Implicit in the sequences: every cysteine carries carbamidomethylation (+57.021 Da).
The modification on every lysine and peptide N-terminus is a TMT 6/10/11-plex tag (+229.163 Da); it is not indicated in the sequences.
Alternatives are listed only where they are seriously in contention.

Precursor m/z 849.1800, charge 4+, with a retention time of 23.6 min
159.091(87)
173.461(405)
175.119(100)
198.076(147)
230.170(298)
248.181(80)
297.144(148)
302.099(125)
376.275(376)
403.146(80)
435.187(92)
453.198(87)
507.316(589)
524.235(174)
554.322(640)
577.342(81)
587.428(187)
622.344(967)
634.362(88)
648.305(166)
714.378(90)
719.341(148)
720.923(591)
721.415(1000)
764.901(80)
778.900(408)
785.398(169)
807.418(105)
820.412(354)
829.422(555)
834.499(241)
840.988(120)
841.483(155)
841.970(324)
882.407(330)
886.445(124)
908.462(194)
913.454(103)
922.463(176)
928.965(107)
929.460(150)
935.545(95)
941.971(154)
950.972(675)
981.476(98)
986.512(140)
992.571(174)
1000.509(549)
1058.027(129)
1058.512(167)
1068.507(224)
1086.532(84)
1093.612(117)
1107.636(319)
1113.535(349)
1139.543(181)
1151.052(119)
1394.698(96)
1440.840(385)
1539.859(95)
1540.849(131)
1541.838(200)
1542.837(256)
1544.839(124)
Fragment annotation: 376.28 y1 +K, 507.32 y2 +M, 622.34 y3 +D, 721.42 y4 +V, 834.50 y5 +L, 935.55 y6 +T, 992.57 y7 +G, 1093.61 y8 +T, 1394.70 y11 +N[Deamidated]GE, 577.34 b6^2, 634.36 b7^2 +N, 714.38 b8^2 +C, 778.90 b9^2 +E, 829.42 b10^2 +T, 922.46 b11^2 +W, 950.97 b12^2 +G, 1000.51 b13^2 +V, 1058.03 b14^2 +N[Deamidated], 1086.53 b15^2 +G, 1151.05 b16^2 +E, 820.41 b10-H2O^2, 913.45 b11-H2O^2, 941.97 b12-H2O^2, 302.10 N[Deamidated]GE internal, 403.15 N[Deamidated]GET internal, 159.09 imm. W, 230.17 intact tag
Candidate sequences: {"AKHTQENCETWGVN[Deamidated]GETGTLVDMK": 0.95}
Modifications: deamidation on N14
Formula: C136[13C]12H236N35[15N]3O48S2
Calculated mass: 3392.6949 Da
Precursor mass error: -1.2 ppm
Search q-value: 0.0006
Organism: Homo sapiens

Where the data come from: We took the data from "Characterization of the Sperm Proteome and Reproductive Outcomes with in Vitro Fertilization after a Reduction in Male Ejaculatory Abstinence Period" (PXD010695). The sample under study is from Homo sapiens. The sample: material: sperm from semen; clinical group: normal. The proteins underwent trypsin digestion. Acquisition: HCD on Orbitrap Fusion.